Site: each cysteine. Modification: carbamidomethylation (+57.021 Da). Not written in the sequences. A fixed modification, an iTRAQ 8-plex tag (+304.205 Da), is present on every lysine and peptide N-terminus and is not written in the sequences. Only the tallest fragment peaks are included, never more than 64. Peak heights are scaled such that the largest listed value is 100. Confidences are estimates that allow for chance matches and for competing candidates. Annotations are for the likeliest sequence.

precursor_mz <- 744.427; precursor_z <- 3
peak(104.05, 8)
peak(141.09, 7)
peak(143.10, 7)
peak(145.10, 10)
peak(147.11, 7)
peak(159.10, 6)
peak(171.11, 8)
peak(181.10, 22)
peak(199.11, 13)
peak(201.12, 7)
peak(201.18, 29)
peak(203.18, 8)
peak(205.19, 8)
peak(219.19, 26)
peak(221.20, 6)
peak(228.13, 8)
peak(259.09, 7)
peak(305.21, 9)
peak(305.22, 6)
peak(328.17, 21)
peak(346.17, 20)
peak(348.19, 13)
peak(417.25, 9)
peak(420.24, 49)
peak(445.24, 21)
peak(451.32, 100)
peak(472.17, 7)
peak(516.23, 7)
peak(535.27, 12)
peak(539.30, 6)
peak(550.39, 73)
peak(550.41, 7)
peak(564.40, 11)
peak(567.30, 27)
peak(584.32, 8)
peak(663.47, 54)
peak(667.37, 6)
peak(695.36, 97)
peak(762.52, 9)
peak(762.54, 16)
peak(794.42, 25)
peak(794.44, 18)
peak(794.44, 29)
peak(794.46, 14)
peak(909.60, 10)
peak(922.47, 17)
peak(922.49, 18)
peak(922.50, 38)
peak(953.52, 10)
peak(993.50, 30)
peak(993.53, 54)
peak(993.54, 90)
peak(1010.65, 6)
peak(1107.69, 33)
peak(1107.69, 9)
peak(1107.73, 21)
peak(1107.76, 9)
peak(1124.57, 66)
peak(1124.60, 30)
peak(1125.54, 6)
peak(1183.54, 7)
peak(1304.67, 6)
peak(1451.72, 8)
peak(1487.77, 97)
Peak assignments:
- 104.05: imm. M
- 171.11: internal-PT-CO
- 181.10: internal-PT-H2O
- 199.11: internal-PT
- 228.13: internal-QV
- 328.17: internal-PTF-H2O
- 346.17: internal-PTF
- 420.24: b1
- 445.24: internal-PTFV
- 451.32: y1
- 539.30: a2
- 550.39: y2
- 567.30: b2
- 663.47: y3
- 667.37: a3
- 695.36: b3
- 762.54: y4
- 794.44: b4
- 909.60: y5
- 922.49: b5
- 993.53: b6
- 1010.65: y6
- 1107.69: y7
- 1124.57: b7
- 1304.67: b9-H2O
- 1451.72: b10-H2O
What it could be:
1. DFQVQAMPTFVLVK 99%
Molecular formula: C90[13C]14H167N23[15N]2O26S
Monoisotopic mass: 2230.2645 Da
Cleavages seen: 13 of 13
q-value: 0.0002
Protein: Thioredoxin domain-containing protein (Ahy_B04g073353, A0A444ZQC8)
Taxon: Arachis hypogaea
Observed mass: 2230.259 Da
Order not fixed by the main ion series: none

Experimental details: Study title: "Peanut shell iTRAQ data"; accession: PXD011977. Sample origin: Arachis hypogaea. Experimental condition: run type: fraction series; material: shell; extract: high-pH reversed-phase peptide fraction; itraq channels: mixed treatment conditions. The protease here was trypsin. Which instrument? TripleTOF 5600.